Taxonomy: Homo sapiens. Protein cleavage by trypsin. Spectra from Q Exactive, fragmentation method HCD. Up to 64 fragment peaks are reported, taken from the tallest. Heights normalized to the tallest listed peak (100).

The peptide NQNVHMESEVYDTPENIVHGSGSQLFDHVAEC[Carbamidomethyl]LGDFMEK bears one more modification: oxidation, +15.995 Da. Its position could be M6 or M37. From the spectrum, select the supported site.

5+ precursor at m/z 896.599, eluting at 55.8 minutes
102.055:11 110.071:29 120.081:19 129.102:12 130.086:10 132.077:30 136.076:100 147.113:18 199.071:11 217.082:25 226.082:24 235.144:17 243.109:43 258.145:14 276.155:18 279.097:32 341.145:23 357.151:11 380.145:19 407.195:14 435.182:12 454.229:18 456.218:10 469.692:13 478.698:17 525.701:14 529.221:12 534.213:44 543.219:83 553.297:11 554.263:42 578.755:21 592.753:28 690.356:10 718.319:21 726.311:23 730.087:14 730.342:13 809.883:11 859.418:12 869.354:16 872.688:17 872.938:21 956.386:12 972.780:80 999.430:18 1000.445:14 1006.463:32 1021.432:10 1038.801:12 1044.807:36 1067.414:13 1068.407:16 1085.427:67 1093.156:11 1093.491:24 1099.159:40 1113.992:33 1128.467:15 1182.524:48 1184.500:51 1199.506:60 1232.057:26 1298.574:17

The site is M6: NQNVHM[Oxidation]ESEVYDTPENIVHGSGSQLFDHVAEC[Carbamidomethyl]LGDFMEK. b9++ at 543.219, y26+++ at 972.780 and b9 at 1085.427 can be matched with the modification on M6, but not with it on M37.

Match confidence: 99%
Matched peaks:
mz,ion
102.06,immonium E
110.07,immonium H
120.08,immonium F
129.10,y1-H2O
130.09,y1-NH3
136.08,immonium Y
147.11,y1
199.07,int ES-H2O
217.08,int ES
226.08,b2-NH3
243.11,b2
258.15,y2-H2O
276.16,y2
279.10,int YD
341.15,int PEN
357.15,b3
380.15,int YDT
407.20,y3
435.18,b7++
454.23,int PENI
456.22,b4
469.69,b8-H2O++
478.70,b8++
534.21,b9-H2O++
543.22,b9++
553.30,int PENIV
554.26,y4
592.75,b10++
690.36,int PENIVH
718.32,y12++
726.31,y6
869.35,b7
956.39,b8
972.78,y26+++
999.43,y8
1006.46,y27+++
1021.43,b9-CH4SO
1044.81,y28+++
1067.41,b9-H2O
1068.41,b9-NH3
1085.43,b9
1099.16,y29+++
1113.99,y20++
1128.47,y9
1182.52,y21++
1184.50,b10
1199.51,y10
1232.06,y22++
1298.57,y11